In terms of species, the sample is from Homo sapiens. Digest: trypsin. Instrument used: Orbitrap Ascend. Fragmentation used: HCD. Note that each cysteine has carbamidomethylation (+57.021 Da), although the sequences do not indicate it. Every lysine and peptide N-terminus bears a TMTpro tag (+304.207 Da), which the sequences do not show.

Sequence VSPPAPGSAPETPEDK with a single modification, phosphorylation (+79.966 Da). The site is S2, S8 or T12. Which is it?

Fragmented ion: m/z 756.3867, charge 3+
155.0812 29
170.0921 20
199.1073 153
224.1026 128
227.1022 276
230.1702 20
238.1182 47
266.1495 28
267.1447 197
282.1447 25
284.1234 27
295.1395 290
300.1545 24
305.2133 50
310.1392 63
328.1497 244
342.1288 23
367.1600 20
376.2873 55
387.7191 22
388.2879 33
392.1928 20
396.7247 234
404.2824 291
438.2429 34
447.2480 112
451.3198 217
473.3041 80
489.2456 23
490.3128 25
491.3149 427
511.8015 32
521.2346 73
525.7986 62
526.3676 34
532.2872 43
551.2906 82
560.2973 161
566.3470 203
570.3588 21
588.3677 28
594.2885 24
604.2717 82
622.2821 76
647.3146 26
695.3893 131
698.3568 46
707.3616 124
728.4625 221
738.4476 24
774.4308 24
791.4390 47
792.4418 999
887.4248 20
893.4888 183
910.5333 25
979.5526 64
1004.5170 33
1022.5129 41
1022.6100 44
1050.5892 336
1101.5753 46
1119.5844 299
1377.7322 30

VSPPAPGS[+79.9663]APETPEDK, modified at S8. ion(s): y7^2 at 560.2973, y5 at 893.4888 and y7 at 1119.5844 | fits: S8 | does not fit: T12. For b2 at 491.3149, b3 at 588.3677 and b7 at 910.5333, S8 gives a match and placement on S2 gives none.

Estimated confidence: high
Marked peaks: {"y1 +K": 451.32, "y2 +D": 566.35, "y3 +E": 695.39, "y4 +P": 792.44, "y4^2": 396.72, "y5 +T": 893.49, "y5^2": 447.25, "y7 +PE": 1119.58, "y7^2": 560.30, "b1 +V": 404.28, "b2 +S": 491.31, "b3 +P": 588.37, "b7": 910.53, "y4-H2O": 774.43, "y4-H2O^2": 387.72, "y5-H2O^2": 438.24, "y6-H2O": 1004.52, "y7-H2O": 1101.58, "y7-H2O^2": 551.29, "y11-H3PO4^2": 707.36, "b2-H2O": 473.30, "b3-H2O": 570.36, "b5-H2O": 738.45, "b8-H3PO4": 979.55, "b9-H3PO4": 1050.59, "b12-H3PO4": 1377.73, "a1": 376.29, "int(PG)": 155.08, "int(TP)": 199.11, "int(PE)": 227.10, "int(PPA)": 266.15, "int(SPP)": 282.14, "int(PET-H2O)": 310.14, "int(PET)": 328.15, "int(PED)": 342.13, "intact tag": 305.21}